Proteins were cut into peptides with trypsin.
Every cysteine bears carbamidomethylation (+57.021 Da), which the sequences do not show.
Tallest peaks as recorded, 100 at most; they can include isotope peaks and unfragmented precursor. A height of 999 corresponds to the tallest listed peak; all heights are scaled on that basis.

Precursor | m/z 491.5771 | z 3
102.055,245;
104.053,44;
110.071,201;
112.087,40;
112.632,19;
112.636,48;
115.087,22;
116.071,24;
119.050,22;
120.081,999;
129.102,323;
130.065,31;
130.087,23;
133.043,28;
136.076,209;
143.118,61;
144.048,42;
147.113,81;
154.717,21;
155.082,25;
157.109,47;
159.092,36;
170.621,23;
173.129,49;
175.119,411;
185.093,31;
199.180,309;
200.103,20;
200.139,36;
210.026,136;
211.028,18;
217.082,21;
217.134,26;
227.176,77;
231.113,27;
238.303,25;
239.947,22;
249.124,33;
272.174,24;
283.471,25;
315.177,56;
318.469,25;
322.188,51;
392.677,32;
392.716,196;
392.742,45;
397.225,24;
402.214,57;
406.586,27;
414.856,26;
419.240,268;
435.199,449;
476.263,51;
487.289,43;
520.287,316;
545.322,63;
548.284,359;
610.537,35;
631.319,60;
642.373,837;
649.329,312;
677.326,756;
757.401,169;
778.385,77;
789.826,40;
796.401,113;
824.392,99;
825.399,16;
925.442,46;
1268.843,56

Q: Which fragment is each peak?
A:
- 102.055: imm E
- 112.087: imm R-NH3
- 120.081: imm F
- 136.076: imm Y
- 157.109: y1-H2O
- 175.119: y1
- 322.188: y2
- 402.214: y3-NH3
- 419.240: y3
- 435.199: b3
- 520.287: y4
- 548.284: b4
- 631.319: y5-H2O
- 649.329: y5
- 677.326: b5
- 778.385: y6-H2O
- 796.401: y6
- 824.392: b6
- 825.399: b6 iso1
- 925.442: y7

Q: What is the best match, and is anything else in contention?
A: RYDLEFETPFR 0.99